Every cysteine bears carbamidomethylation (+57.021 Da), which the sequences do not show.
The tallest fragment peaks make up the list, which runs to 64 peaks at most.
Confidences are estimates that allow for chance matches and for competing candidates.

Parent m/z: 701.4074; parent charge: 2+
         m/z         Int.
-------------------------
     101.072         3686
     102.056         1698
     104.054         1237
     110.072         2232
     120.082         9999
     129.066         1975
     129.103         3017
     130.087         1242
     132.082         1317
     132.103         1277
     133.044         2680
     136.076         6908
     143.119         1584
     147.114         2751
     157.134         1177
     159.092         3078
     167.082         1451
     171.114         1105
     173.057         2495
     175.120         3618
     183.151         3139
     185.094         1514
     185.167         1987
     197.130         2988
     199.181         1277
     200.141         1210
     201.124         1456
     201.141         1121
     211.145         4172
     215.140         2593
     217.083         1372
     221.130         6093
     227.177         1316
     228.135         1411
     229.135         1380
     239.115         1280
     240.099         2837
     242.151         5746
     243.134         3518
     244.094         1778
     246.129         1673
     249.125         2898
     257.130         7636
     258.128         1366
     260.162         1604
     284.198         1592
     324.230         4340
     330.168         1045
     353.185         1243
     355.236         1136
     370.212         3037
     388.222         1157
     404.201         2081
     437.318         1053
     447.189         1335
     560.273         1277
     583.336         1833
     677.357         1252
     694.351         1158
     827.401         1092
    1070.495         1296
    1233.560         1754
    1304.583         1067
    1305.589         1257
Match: TFSELPILIQQI
Confidence: 60%
Annotated peaks:
  101.07 imm. Q
  102.06 imm. E
  120.08 imm. F
  132.10 y1
  221.13 a2
  242.15 y2-H2O
  243.13 y2-NH3
  249.13 b2
  260.16 y2
  388.22 y3
  447.19 b4-H2O
  560.27 b5-H2O

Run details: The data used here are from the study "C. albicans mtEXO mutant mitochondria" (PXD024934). The sample comes from Candida albicans. The sample: material: isolated mitochondria; extract: FASP trypsin digest. The proteins had been digested by trypsin. The mass spectrometer used was LTQ Orbitrap Elite, with HCD as the fragmentation method.